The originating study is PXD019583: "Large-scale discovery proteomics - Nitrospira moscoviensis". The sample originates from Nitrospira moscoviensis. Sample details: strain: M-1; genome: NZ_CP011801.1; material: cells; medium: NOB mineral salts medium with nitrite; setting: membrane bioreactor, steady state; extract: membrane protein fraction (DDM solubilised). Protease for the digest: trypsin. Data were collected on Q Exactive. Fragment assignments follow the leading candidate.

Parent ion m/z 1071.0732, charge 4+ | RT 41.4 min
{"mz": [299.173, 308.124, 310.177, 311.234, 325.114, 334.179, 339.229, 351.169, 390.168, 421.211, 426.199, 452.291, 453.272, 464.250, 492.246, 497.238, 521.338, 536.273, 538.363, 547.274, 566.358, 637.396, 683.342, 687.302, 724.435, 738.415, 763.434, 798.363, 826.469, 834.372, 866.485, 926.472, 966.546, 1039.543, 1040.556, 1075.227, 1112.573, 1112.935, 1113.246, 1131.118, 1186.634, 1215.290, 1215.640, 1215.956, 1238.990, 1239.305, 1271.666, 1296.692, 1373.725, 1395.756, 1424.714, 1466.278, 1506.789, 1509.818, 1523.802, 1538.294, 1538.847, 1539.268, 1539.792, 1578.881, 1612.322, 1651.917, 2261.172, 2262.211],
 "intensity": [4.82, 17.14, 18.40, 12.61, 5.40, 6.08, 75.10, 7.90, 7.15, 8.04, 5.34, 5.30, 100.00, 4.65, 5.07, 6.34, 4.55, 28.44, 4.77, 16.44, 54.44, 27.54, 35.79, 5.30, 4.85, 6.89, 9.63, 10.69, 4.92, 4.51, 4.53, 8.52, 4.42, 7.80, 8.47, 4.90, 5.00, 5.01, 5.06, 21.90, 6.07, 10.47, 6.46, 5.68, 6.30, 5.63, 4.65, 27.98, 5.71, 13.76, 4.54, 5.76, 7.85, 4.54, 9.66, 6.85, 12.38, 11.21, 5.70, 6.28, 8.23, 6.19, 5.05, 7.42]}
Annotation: y2 = 310.18, y4 = 536.27, y5 = 683.34, y6 = 798.36, y7 = 926.47, y8 = 1039.54, y11 = 1296.69, y12 = 1395.76, y13 = 1523.80, y14 = 1651.92, y14^2 = 826.47, y21^2 = 1131.12, y27^2 = 1466.28, y28^2 = 1509.82, y29^2 = 1538.29, y31^3 = 1112.57, y3-H2O = 421.21, y13-NH3 = 1506.79, y22-NH3^2 = 1186.63, int SGY = 308.12, int GYL = 334.18, int PEY = 390.17, int PAGAE = 426.20, int PAGAEA = 497.24
ID: LLIN(+0.98)LASGYLFGSGEDQLKPAGAEALKQVGSILKDFPEYK - 75%; alternatively LLINLASGYLFGSGEDQLKPAGAEALKQVGSILKDFPEYK isolated at M+1 - 10%; alternatively another sequence or form - 15%
Protein: Putative Outer membrane protein, OmpA/MotB family (NITMOv2_0198, A0A0K2G6R5)
Neutral mass: 4280.264 Da